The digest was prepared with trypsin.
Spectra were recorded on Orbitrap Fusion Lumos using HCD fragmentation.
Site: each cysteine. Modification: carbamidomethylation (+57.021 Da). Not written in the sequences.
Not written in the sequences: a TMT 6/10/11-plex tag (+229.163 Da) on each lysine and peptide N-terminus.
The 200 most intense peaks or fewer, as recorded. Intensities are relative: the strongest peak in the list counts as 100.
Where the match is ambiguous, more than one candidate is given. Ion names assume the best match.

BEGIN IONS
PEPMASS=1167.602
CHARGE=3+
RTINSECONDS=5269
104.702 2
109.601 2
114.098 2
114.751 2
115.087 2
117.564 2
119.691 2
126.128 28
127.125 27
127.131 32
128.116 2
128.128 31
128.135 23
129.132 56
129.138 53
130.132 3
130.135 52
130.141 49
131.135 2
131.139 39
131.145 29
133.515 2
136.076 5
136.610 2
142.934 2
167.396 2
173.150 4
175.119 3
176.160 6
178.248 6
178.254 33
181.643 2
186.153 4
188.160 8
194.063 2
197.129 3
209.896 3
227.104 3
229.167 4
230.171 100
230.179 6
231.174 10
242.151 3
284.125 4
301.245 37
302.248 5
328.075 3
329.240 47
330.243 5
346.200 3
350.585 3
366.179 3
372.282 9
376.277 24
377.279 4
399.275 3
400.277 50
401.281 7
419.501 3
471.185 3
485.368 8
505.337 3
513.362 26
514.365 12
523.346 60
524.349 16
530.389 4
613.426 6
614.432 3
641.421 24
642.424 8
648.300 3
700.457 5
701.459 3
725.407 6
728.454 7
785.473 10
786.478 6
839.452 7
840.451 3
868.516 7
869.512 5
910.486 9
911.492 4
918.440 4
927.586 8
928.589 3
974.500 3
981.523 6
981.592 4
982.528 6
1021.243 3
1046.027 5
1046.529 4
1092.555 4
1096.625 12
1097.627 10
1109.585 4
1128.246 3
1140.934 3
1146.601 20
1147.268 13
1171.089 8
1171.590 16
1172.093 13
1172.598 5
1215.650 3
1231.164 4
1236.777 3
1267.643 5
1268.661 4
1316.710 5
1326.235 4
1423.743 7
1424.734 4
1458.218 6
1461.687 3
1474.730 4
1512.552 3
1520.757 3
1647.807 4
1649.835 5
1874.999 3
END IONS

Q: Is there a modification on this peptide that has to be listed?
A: Yes. Mods: oxidation on M7.

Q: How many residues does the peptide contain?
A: 29 residues.

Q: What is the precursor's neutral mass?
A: Multiplying (m/z − 1.00728) by 3 gives a neutral mass of 3499.784 Da.

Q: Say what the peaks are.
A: 376.277 -> y1, 523.346 -> y2, 725.407 -> y4, 839.452 -> y5, 910.486 -> y6, 981.523 -> y7, 1109.585 -> y8, 1267.643 -> y10, 1423.743 -> y12, 1649.835 -> y14, 1171.089 -> y20 2+, 329.240 -> b1, 400.277 -> b2, 513.362 -> b3, 641.421 -> b4, 728.454 -> b5, 785.473 -> b6, 505.337 -> y2-H2O, 1092.555 -> y8-NH3, 868.516 -> b7-CH4SO, 981.592 -> b8-CH4SO, 1096.625 -> b9-CH4SO, 1316.710 -> b11-CH4SO, 301.245 -> a1, 372.282 -> a2, 485.368 -> a3, 613.426 -> a4, 700.457 -> a5, 227.104 -> PE internal, 242.151 -> LQ internal, 284.125 -> PEG internal, 136.076 -> Imm-Y, 230.171 -> cleaved tag, 126.128 -> tag reporter, 127.125 -> tag reporter, 127.131 -> tag reporter, 128.128 -> tag reporter, 128.135 -> tag reporter, 129.132 -> tag reporter, 129.138 -> tag reporter, 130.132 -> tag reporter, 130.135 -> tag reporter, 130.141 -> tag reporter, 131.135 -> tag reporter, 131.139 -> tag reporter, 131.145 -> tag reporter, 231.174 -> cleaved tag 13C, 302.248 -> a1 13C, 330.243 -> b1 13C, 377.279 -> y1 13C, 401.281 -> b2 13C, 514.365 -> b3 13C, 524.349 -> y2 13C, 614.432 -> a4 13C, 642.424 -> b4 13C, 701.459 -> a5 13C, 786.478 -> b6 13C, 840.451 -> y5 13C, 869.512 -> b7-CH4SO 13C, 911.492 -> y6 13C, 982.528 -> y7 13C, 1097.627 -> b9-CH4SO 13C, 1171.590 -> y20 2+ 13C, 1172.093 -> y20 2+ 13C2, 1172.598 -> y20 2+ 13C3

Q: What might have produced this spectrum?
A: VALQSGM(ox)IDGYVSERPEGVSAQAANSDFK
P(correct): 99%

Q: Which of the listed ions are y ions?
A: y1, y2, y4, y5, y6, y7, y8, y10, y12, y14 and y20.

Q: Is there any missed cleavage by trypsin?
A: Count: 0.